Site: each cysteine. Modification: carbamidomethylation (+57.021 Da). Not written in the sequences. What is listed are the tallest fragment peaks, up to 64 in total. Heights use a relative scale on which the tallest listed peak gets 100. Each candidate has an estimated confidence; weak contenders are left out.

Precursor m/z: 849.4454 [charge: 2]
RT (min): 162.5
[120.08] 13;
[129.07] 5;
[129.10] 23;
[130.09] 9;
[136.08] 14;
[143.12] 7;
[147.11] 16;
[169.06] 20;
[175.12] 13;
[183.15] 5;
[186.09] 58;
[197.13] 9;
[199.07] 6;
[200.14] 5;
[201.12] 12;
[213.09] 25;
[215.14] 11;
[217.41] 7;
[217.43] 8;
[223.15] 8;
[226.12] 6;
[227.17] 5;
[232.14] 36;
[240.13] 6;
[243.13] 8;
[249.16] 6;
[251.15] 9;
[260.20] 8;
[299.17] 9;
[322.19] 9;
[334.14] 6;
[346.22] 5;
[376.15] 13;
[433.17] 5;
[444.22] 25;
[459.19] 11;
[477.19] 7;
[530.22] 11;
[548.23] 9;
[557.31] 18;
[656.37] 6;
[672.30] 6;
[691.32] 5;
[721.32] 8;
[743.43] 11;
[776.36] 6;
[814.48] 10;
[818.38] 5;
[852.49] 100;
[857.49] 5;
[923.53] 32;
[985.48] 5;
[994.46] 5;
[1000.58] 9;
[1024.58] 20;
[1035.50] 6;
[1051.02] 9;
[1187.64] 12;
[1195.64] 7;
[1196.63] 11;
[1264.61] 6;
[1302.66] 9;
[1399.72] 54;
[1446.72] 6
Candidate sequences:
1) GQLPDYTAPVVLPDGR | 0.99
Modifications: none
Chemical formula: C76H120N20O24
Monoisotopic mass: 1696.8784 Da
Backbone bonds with an ion: 12 of 15
From protein: Developmentally-regulated GTP-binding protein 1 (drg1, Q7T340)
Measured neutral mass: 1696.876 Da
Ion assignments:
* 136.08 = imm Y
* 169.06 = b(2)-NH3
* 175.12 = y(1)
* 186.09 = b(2)
* 197.13 = int. PV
* 213.09 = int. PD
* 232.14 = y(2)
* 299.17 = b(3)
* 376.15 = int. PDY
* 444.22 = y(4)
* 548.23 = int. PDYTA
* 557.31 = y(5)
* 656.37 = y(6)
* 852.49 = y(8)
* 923.53 = y(9)
* 1024.58 = y(10)
* 1187.64 = y(11)
* 1302.66 = y(12)
* 1399.72 = y(13)

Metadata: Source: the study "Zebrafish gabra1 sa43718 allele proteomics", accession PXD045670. This one is from Danio rerio. Proteomics of whole brain homogenates from zebrafish larvae carrying the gabra1 sa43718 nonsense allele compared with wildtype siblings. Pools of nine brains per genotype with two biological replicates were analysed to find proteins with abnormal expression after loss of gabra1 function. The sample: material: whole brain homogenate. The protein sample was treated with trypsin for digestion. Mass spectrometer: Q Exactive.